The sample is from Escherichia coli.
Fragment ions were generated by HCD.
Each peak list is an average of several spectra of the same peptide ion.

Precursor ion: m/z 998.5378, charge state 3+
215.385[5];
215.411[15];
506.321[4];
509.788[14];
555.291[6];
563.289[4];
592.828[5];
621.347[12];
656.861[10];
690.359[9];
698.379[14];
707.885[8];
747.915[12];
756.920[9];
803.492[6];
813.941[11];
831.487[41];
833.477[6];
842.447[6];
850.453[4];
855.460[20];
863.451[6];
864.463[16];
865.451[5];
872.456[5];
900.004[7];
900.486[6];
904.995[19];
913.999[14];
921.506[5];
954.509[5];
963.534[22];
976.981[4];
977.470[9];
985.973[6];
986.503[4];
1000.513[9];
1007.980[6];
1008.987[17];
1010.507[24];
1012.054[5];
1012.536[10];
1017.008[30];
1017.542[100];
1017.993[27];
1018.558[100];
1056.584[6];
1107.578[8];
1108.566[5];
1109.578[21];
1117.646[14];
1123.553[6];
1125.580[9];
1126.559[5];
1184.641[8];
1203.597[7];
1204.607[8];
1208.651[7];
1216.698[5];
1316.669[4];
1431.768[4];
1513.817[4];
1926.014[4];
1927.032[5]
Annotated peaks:
- b4, 506.321
- b5, 621.347
- b7, 831.487
- b10, 1056.584
- b11, 1184.641
- b11^2, 592.828
- b12^2, 656.861
- b14^2, 756.920
- b15^2, 813.941
- b16^2, 864.463
- b17^2, 913.999
- b18^2, 963.534
- b19^2, 1012.054
- y27-H2O^2, 1431.768
- b13-H2O^2, 698.379
- b14-H2O^2, 747.915
- b16-H2O^2, 855.460
- b17-H2O^2, 904.995
- a7, 803.492
Plausible peptides:
1. LVHRDPLPGAQQTVNTVVPPSLSAHC(ox)LK (0.90)
PTMs: oxidation on C26 | Molecular formula: C131H217N39O39S | Explained intensity: 29% | From protein: Magnesium-transporting ATPase, P-type 1 (mgtA, P0ABB8) | Location: 17-44 | Organism: Escherichia coli | Stretches of unproven order: L1-R4, P6-L7, P8-A10, T13-V14, P20-K28